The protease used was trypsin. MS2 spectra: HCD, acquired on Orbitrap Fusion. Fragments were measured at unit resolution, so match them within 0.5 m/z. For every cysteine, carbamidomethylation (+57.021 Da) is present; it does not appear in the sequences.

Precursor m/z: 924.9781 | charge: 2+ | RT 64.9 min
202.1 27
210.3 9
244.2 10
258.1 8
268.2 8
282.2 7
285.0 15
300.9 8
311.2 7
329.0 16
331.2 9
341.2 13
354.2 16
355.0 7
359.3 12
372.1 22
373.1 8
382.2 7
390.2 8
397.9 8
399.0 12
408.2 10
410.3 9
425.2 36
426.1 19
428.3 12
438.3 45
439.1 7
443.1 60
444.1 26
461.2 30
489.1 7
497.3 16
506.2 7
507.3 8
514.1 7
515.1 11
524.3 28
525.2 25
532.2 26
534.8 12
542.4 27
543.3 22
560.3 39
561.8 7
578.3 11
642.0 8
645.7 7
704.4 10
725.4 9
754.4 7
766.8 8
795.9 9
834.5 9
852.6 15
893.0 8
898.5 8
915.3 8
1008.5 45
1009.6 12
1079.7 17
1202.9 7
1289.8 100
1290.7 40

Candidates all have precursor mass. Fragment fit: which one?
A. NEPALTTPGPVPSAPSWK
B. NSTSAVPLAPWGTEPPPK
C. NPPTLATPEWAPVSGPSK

(B)
b and y ions that find a matching peak: 4 for A, 12 for B and 3 for C.

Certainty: near certain, 99%
Identified fragments: 1289.8 = y12 | 443.1 = b5-H2O | 438.3 = y4 | 1008.5 = y9 | 1290.7 = y12 M+1 | 560.3 = b6 | 461.2 = b5 | 542.4 = b6-H2O | 202.1 = b2 | 532.2 = a6 | 372.1 = b4-H2O | 1079.7 = y10 | 341.2 = y3 | 1009.6 = y9 M+1 | 244.2 = y2 | 725.4 = y7 | 390.2 = b4 | 439.1 = y4 M+1